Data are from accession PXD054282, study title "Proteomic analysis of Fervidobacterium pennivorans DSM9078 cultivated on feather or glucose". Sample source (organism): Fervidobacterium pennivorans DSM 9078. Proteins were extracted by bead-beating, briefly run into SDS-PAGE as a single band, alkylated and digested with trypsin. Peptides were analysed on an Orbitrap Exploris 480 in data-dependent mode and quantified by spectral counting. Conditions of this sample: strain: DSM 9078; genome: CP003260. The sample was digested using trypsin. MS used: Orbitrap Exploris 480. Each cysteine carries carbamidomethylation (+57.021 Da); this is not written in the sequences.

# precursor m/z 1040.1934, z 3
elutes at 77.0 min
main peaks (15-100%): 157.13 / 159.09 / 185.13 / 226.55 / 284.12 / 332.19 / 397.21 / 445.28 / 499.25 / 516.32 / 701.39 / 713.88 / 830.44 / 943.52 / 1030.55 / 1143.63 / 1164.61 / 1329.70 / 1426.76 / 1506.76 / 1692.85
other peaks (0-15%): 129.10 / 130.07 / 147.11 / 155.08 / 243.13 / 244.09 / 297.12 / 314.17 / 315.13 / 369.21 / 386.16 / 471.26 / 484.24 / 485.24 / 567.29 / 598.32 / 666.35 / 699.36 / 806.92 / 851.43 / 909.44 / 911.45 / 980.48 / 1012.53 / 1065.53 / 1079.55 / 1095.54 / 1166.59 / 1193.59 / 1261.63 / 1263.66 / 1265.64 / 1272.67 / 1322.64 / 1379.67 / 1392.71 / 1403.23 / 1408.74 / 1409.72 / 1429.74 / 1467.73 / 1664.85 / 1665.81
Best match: AIEGGAVTQTHVVENWPGEISIEGQALGQK (prob. 0.50) or ALEGGAVTQTHVVENWPGEISIEGQALGQK (prob. 0.50)
The sequence fits with Ile and with Leu.
Neutral mass: 3117.558 Da
Fragment matches, assuming the first: 129.10 -> y1-H2O+, 147.11 -> y1+, 155.08 -> internal-PG, 157.13 -> a2+, 159.09 -> W immonium, 185.13 -> b2+, 243.13 -> internal-IE, 244.09 -> internal-EN, 284.12 -> internal-PGE, 297.12 -> internal-EGQ-H2O, 314.17 -> b3+, 315.13 -> internal-EGQ, 332.19 -> y3+, 397.21 -> internal-PGEI, 445.28 -> y4+, 484.24 -> internal-PGEIS, 499.25 -> b6+, 516.32 -> y5+, 598.32 -> b7+, 699.36 -> b8+, 701.39 -> y7+, 713.88 -> y14++, 806.92 -> y15++, 830.44 -> y8+, 911.45 -> b10-NH3+, 943.52 -> y9+, 1012.53 -> y10-H2O+, 1030.55 -> y10+, 1065.53 -> b11+, 1143.63 -> y11+, 1164.61 -> b12+, 1263.66 -> b13+, 1272.67 -> y12+, 1329.70 -> y13+, 1392.71 -> b14+, 1403.23 -> y27++, 1408.74 -> y14-H2O+, 1409.72 -> y14-NH3+, 1426.76 -> y14+, 1467.73 -> y28++, 1506.76 -> b15+, 1664.85 -> a16+, 1692.85 -> b16+